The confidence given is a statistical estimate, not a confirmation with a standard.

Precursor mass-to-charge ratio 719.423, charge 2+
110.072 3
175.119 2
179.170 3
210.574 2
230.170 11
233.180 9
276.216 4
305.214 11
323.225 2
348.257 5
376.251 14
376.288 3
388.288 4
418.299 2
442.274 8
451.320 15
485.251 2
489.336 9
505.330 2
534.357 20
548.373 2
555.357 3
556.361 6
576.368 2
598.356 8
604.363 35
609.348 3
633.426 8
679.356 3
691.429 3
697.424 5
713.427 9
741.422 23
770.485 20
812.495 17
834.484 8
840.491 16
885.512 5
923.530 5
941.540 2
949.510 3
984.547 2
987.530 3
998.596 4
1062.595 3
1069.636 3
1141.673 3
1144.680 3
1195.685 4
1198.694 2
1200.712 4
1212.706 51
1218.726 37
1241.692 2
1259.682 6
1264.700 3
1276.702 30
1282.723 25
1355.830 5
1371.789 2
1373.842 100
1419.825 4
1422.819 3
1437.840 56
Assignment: [TMTpro]-ALDHVM[Oxidation]K[TMTpro] (confident, 99%)
Matched intensity: 46%
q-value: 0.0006
Source protein: Collagen alpha-3(VI) chain isoform X1 (COL6A3, A0A9F5IM57)
Taxon: Python bivittatus
Matched peaks:
ion	m/z
y1	451.320
y2	598.356
y3	697.424
y4	834.484
y5	949.510
y6	1062.595
b1	376.251
b2	489.336
b3	604.363
b4	741.422
b5	840.491
b6	987.530
y2-CH4SO	534.357
y3-CH4SO	633.426
y4-CH4SO	770.485
y5-CH4SO	885.512
y6-CH4SO	998.596
b6-CH4SO	923.530
a1	348.257
a3	576.368
a4	713.427
a5	812.495
precursor	1437.840
imm(H)	110.072
tag ion	305.214

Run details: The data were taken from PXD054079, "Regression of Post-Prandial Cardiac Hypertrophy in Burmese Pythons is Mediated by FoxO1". Biological source: Python bivittatus. Recorded for this sample: material: heart ventricle tissue; mixed: pooled feeding timepoints (TMT multiplex). Digestion: trypsin. Spectrometer: Q Exactive HF-X. The software merged each recognised isotope cluster into one peak at charge 1.